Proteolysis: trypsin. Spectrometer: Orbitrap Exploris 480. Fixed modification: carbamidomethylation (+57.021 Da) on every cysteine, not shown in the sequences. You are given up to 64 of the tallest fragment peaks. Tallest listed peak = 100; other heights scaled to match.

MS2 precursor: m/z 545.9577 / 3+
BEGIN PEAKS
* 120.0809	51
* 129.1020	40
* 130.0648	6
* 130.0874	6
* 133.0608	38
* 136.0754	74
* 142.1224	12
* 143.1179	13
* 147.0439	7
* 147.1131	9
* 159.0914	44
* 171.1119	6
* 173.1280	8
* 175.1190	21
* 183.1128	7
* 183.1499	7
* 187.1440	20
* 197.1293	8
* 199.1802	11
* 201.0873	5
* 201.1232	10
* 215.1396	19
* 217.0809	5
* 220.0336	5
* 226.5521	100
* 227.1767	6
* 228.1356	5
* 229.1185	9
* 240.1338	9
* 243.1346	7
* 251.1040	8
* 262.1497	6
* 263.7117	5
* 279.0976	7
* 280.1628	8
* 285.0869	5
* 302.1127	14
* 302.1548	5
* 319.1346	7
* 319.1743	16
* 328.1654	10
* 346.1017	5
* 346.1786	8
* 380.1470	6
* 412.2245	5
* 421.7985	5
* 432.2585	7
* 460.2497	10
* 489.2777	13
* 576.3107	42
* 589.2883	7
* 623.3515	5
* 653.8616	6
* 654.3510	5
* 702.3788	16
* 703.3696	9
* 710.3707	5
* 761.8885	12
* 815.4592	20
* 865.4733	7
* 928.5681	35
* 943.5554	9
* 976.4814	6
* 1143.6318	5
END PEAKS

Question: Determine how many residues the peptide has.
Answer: 14 amino acid residues.

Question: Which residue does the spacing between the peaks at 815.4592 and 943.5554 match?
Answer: It works out to 128.0962, which fits lysine (K) (residue mass 128.0950).

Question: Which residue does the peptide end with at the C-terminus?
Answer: The residue is arginine (R).

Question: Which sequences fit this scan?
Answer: ITDYAEKLLEGLDR (confident, 99%)

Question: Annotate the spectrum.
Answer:
136.0754 Y immonium
175.1190 y1
187.1440 a2
197.1293 b2-H2O
215.1396 b2
380.1470 int(TDY)
460.2497 y4
589.2883 y5
653.8616 y11^2
702.3788 y6
761.8885 y13^2
815.4592 y7
943.5554 y8
1143.6318 y10